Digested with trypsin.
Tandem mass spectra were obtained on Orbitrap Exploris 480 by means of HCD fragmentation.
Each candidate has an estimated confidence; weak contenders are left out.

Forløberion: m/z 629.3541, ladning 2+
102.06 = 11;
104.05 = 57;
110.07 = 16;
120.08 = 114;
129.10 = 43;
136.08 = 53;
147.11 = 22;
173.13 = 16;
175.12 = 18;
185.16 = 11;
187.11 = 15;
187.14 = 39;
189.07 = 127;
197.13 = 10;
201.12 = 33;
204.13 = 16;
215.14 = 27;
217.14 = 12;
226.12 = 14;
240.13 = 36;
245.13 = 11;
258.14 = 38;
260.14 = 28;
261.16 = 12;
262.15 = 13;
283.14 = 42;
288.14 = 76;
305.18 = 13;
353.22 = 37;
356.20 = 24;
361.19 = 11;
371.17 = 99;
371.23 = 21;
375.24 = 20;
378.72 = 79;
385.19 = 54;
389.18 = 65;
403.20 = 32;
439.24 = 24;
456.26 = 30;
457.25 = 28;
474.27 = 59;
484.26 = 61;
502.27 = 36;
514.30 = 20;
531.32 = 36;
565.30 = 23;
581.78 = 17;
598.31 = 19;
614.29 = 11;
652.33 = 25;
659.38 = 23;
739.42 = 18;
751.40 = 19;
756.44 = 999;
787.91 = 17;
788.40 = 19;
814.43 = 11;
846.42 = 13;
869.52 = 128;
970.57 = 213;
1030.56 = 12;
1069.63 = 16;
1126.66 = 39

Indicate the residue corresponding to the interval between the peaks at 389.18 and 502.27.
The gap comes to 113.09. The residue that fits is leucine or isoleucine (L/I), residue mass 113.08.

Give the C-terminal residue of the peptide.
Arginine [R].

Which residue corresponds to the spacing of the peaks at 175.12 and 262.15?
The difference is 87.03, which corresponds to serine (S), residue mass 87.03.

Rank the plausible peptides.
* MGVTLPQGVLSR (99%)

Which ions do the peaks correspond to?
104.05 is imm M; 173.13 is internal-VT-28; 175.12 is y(1); 187.14 is internal-TL-28; 189.07 is b(2); 197.13 is internal-TL-18; 201.12 is internal-VT; 215.14 is internal-TL; 226.12 is internal-PQ; 240.13 is internal-GVT-18; 258.14 is internal-GVT; 260.14 is a(3); 262.15 is y(2); 288.14 is b(3); 371.17 is b(4)-18; 371.23 is internal-GVTL; 378.72 is y(7)(2+); 389.18 is b(4); 474.27 is a(5); 484.26 is b(5)-18; 502.27 is b(5); 514.30 is y(5)-17; 531.32 is y(5); 659.38 is y(6); 739.42 is y(7)-17; 756.44 is y(7); 869.52 is y(8); 970.57 is y(9); 1069.63 is y(10); 1126.66 is y(11)

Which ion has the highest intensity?
The signal at m/z 756.44 corresponds to y(7), namely the last 7 residues (PQGVLSR), charge 1+.

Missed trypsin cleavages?
It has none.